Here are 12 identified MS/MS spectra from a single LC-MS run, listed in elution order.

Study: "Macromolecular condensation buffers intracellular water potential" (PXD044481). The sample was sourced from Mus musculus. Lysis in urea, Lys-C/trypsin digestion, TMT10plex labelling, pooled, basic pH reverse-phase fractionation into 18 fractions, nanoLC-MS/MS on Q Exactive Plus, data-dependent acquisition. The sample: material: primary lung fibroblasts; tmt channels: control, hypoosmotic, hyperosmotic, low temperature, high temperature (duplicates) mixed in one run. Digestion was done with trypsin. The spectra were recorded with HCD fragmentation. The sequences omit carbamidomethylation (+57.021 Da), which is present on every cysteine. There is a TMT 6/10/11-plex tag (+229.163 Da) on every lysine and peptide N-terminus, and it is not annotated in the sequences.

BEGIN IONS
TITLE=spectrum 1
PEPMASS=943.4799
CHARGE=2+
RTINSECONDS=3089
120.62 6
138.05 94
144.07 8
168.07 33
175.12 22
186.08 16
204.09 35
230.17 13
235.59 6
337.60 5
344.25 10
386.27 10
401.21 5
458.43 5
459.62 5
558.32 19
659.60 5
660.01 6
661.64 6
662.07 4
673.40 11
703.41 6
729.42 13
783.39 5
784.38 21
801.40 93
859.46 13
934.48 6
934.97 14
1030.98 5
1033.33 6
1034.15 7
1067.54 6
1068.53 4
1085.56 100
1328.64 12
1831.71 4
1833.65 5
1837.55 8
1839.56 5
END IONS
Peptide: RGDGADPEGEGVTLQR (confidence 90%)
Mods: only the fixed ones
Theoretical neutral mass: 1884.9493 Da
Precursor mass error: -2.1 ppm
Peak identities:
y1 +R 175.12
y6 673.40
y8 +GE 859.46
y10 +PE 1085.56
y13 +GAD 1328.64
b1 +R 386.27
b3 +GD 558.32
b6 +GAD 801.40
y10-H2O 1067.54
y10-NH3 1068.53
b6-H2O 783.39
b6-NH3 784.38
p-H2O²⁺ 934.48
p-NH3²⁺ 934.97
intact tag 230.17

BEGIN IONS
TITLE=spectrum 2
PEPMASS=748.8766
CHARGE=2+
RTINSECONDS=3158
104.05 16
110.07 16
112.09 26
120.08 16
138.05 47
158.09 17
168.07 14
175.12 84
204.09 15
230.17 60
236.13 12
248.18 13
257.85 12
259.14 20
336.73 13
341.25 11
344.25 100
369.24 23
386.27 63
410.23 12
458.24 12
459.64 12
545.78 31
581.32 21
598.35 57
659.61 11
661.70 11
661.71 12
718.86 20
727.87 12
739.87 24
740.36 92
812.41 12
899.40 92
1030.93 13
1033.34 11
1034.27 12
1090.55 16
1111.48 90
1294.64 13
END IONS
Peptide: RPDGSSFNMTR (confidence 90%)
Mods: only the fixed ones
Theoretical neutral mass: 1495.7405 Da
Precursor mass error: -1.2 ppm
Peak identities:
y1 +R 175.12
y8 899.40
y10 +PD 1111.48
b1 +R 386.27
b3 +PD 598.35
b8 1090.55
b8²⁺ 545.78
y1-NH3 158.09
y2-NH3 259.14
b3-NH3 581.32
b6-NH3 812.41
p-H2O²⁺ 739.87
p-NH3²⁺ 740.36
imm. M 104.05
imm. R-NH3 112.09
imm. F 120.08
intact tag 230.17

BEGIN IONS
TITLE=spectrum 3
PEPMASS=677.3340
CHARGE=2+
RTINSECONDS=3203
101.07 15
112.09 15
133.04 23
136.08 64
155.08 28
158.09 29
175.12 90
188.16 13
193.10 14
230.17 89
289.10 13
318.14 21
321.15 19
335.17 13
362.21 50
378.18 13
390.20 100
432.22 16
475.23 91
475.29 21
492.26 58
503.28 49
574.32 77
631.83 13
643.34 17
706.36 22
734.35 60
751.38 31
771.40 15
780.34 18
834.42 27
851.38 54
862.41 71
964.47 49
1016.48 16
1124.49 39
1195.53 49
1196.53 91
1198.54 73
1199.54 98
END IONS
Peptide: CIACQPGYR (confidence 99%)
Mods: only the fixed ones
Theoretical neutral mass: 1352.6532 Da
Precursor mass error: +0.2 ppm
Peak identities:
y1 +R 175.12
y4 +PGY 492.26
y6 +CQ 780.34
y7 +A 851.38
y8 +I 964.47
b1 +C 390.20
b2 +I 503.28
b3 +A 574.32
b4 +C 734.35
b5 +Q 862.41
b7 +PG 1016.48
y1-NH3 158.09
y2-NH3 321.15
y3-NH3 378.18
y4-NH3 475.23
a1 362.21
a2 475.29
a4 706.36
a5 834.42
internal PG 155.08
internal CQ 289.10
internal PGY 318.14
imm. Q 101.07
imm. R-NH3 112.09
imm. C(cam) 133.04
imm. Y 136.08
intact tag 230.17

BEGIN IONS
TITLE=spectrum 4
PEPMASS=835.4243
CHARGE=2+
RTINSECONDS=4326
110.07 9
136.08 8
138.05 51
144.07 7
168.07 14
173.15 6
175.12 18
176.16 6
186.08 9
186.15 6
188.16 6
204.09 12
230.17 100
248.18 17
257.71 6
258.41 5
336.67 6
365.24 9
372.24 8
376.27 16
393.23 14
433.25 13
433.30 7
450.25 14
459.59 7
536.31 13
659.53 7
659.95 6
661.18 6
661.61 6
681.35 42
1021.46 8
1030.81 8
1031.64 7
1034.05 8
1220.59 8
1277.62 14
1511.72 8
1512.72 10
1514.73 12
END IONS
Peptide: YGPGCEQICK (confidence 99%)
Mods: only the fixed ones
Theoretical neutral mass: 1668.8369 Da
Precursor mass error: -1.7 ppm
Peak identities:
y1 +K 376.27
y2 +C 536.31
y8 1220.59
y9 +G 1277.62
b1 +Y 393.23
b2 +G 450.25
b7 1021.46
a1 365.24
imm. Y 136.08
intact tag 230.17

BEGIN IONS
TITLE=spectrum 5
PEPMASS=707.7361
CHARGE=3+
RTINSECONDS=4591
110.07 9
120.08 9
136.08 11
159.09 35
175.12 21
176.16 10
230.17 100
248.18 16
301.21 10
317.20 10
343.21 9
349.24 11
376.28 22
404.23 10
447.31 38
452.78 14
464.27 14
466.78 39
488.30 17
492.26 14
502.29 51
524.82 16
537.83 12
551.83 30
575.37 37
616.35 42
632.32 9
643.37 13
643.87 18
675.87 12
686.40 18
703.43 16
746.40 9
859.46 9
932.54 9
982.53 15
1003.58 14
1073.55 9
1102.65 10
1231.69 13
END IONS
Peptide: SSPMVQVDEKGEK (confidence 90%)
Mods: only the fixed ones
Theoretical neutral mass: 2120.1756 Da
Precursor mass error: +5.1 ppm
Peak identities:
y1 +K 376.28
y5²⁺ 524.82
b1 +S 317.20
b2 +S 404.23
b4 +PM 632.32
b6 +VQ 859.46
b8 +VD 1073.55
y2-NH3 488.30
intact tag 230.17

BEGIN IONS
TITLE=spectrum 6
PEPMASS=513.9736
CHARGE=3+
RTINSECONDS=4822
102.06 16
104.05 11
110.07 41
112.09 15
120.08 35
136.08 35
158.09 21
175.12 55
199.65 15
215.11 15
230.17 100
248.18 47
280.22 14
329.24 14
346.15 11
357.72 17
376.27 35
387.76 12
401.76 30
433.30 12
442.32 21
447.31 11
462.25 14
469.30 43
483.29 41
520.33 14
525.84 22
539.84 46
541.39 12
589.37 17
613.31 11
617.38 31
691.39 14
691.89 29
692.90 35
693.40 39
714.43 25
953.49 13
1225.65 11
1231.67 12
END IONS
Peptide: KTNYLVMGR (confidence 99%)
Mods: only the fixed ones
Theoretical neutral mass: 1538.9009 Da
Precursor mass error: -1.2 ppm
Peak identities:
y1 +R 175.12
y4 +VMG 462.25
y8 953.49
b3²⁺ +KTN 401.76
b4²⁺ +Y 483.29
b5²⁺ +L 539.84
b6²⁺ +V 589.37
y1-NH3 158.09
y2-NH3 215.11
y3-NH3 346.15
imm. M 104.05
imm. R-NH3 112.09
imm. Y 136.08
intact tag 230.17

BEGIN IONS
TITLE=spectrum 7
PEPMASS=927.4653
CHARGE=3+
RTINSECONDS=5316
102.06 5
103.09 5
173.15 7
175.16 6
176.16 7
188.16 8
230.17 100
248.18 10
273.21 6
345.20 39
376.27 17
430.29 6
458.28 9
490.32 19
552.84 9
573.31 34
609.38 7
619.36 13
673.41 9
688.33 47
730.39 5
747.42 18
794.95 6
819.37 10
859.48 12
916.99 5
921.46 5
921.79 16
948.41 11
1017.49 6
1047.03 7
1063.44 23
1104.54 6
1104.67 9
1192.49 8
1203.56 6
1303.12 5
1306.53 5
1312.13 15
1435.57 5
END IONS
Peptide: DLDDMEDENEQLKQENK (confidence 99%)
Mods: only the fixed ones
Theoretical neutral mass: 2779.3791 Da
Precursor mass error: -1.8 ppm
Peak identities:
y1 +K 376.27
y2 +N 490.32
y3 +E 619.36
y4 +Q 747.42
y5 +K 1104.67
y5²⁺ 552.84
y6²⁺ +L 609.38
y7²⁺ +Q 673.41
y9²⁺ +NE 794.95
y10²⁺ +E 859.48
y11²⁺ +D 916.99
y13²⁺ +ME 1047.03
y14²⁺ +D 1104.54
b1 +D 345.20
b2 +L 458.28
b3 +D 573.31
b4 +D 688.33
b5 +M 819.37
b6 +E 948.41
b7 +D 1063.44
b8 +E 1192.49
b9 +N 1306.53
b10 +E 1435.57
b13²⁺ +QLK 1017.49
y4-NH3 730.39
a2 430.29
p-H2O³⁺ 921.46
p-NH3³⁺ 921.79
imm. E 102.06
intact tag 230.17

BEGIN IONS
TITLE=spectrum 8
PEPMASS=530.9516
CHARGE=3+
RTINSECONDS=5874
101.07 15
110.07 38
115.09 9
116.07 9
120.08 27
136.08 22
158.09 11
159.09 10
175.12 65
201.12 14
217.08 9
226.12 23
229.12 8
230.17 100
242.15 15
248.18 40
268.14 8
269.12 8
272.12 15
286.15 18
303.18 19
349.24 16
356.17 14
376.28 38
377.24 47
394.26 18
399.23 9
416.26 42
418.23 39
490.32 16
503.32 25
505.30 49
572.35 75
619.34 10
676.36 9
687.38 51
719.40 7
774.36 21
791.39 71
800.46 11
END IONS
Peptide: FQNGDIDGVLQR (confidence 99%)
Mods: only the fixed ones
Theoretical neutral mass: 1589.8365 Da
Precursor mass error: -2.2 ppm
Peak identities:
y1 +R 175.12
y2 +Q 303.18
y3 +L 416.26
y5 +GV 572.35
y6 +D 687.38
y7 +I 800.46
b1 +F 377.24
b2 +Q 505.30
b3 +N 619.34
b4 +G 676.36
b5 +D 791.39
y1-NH3 158.09
y2-NH3 286.15
y3-NH3 399.23
b5-NH3 774.36
a1 349.24
internal DI-CO 201.12
internal DI 229.12
internal LQ 242.15
internal DGV 272.12
imm. Q 101.07
imm. F 120.08
intact tag 230.17

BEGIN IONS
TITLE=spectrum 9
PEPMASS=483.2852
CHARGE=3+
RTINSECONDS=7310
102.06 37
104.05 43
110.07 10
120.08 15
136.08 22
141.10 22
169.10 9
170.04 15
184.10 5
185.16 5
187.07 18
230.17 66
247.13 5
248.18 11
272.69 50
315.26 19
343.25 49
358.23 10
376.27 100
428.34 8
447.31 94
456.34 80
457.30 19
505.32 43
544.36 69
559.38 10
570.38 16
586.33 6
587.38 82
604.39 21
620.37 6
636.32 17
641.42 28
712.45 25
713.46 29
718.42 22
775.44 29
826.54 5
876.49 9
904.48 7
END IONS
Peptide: LLMMGEPAK (confidence 99%)
Mods: only the fixed ones
Theoretical neutral mass: 1446.8344 Da
Precursor mass error: -0.5 ppm
Peak identities:
y1 +K 376.27
y2 +A 447.31
y3 +P 544.36
y3²⁺ 272.69
b1 +L 343.25
b2 +L 456.34
b3 +M 587.38
b4 +M 718.42
b5 +G 775.44
b6 +E 904.48
a1 315.26
a2 428.34
a3 559.38
a6 876.49
internal PA-CO 141.10
internal PA 169.10
internal GE 187.07
imm. E 102.06
imm. M 104.05
intact tag 230.17

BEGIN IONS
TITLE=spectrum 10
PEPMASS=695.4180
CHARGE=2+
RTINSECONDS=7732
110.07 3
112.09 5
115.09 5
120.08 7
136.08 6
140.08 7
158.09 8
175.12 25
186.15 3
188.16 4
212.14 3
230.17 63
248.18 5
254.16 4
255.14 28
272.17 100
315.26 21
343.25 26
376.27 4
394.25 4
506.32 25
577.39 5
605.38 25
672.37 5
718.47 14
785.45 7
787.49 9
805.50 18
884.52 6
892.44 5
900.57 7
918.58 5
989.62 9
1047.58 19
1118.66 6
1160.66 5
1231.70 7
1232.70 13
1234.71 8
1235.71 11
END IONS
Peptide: IYVISLAEPR (confidence 99%)
Mods: only the fixed ones
Theoretical neutral mass: 1388.8230 Da
Precursor mass error: -1.1 ppm
Peak identities:
y1 +R 175.12
y2 +P 272.17
y6 672.37
y7 +I 785.45
y8 +V 884.52
y9 +Y 1047.58
b1 +I 343.25
b2 +Y 506.32
b3 +V 605.38
b4 +I 718.47
b5 +S 805.50
b6 +L 918.58
b7 +A 989.62
b8 +E 1118.66
y1-NH3 158.09
y2-H2O 254.16
y2-NH3 255.14
b5-H2O 787.49
b6-H2O 900.57
a1 315.26
a3 577.39
imm. R-NH3 112.09
imm. Y 136.08
intact tag 230.17

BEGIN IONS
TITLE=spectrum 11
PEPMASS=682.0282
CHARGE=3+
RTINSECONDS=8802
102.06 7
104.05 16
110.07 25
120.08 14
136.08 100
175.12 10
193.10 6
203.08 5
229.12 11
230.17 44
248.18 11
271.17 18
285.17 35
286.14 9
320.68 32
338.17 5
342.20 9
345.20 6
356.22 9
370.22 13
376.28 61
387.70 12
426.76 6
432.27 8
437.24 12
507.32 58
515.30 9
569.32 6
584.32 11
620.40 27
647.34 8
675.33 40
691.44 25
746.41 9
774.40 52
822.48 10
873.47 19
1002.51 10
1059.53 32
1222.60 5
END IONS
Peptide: DLGCVVEGYMALMK (confidence 99%)
Mods: only the fixed ones
Theoretical neutral mass: 2043.0609 Da
Precursor mass error: +0.9 ppm
Peak identities:
y1 +K 376.28
y2 +M 507.32
y3 +L 620.40
y4 +A 691.44
y5 +M 822.48
b1 +D 345.20
b3 +LG 515.30
b4 +C 675.33
b5 +V 774.40
b6 +V 873.47
b7 +E 1002.51
b8 +G 1059.53
b9 +Y 1222.60
a4 647.34
a5 746.41
internal MA 203.08
internal VE 229.12
internal VEG 286.14
imm. E 102.06
imm. M 104.05
imm. Y 136.08
intact tag 230.17

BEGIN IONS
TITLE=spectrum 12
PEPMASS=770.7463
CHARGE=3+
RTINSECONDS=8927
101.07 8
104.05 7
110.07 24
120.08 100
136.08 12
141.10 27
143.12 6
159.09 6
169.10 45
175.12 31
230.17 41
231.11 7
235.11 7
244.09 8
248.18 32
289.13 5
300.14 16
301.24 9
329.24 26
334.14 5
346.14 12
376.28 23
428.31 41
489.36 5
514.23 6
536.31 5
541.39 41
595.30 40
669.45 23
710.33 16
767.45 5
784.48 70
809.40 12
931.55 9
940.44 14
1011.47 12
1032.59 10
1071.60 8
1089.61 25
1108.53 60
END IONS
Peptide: VVLQDFTGIPAMVDFAAMR (confidence 99%)
Mods: only the fixed ones
Theoretical neutral mass: 2309.2115 Da
Precursor mass error: +2.4 ppm
Peak identities:
y1 +R 175.12
y5 595.30
y6 +D 710.33
y7 +V 809.40
y8 +M 940.44
y9 +A 1011.47
y10 +P 1108.53
b1 +V 329.24
b2 +V 428.31
b3 +L 541.39
b4 +Q 669.45
b5 +D 784.48
b6 +F 931.55
b7 +T 1032.59
b8 +G 1089.61
y2-NH3 289.13
b5-NH3 767.45
b8-H2O 1071.60
a1 301.24
internal PA-CO 141.10
internal PA 169.10
internal QD 244.09
internal PAM 300.14
internal DFA 334.14
internal MVD 346.14
internal PAMVD 514.23
imm. Q 101.07
imm. M 104.05
imm. F 120.08
intact tag 230.17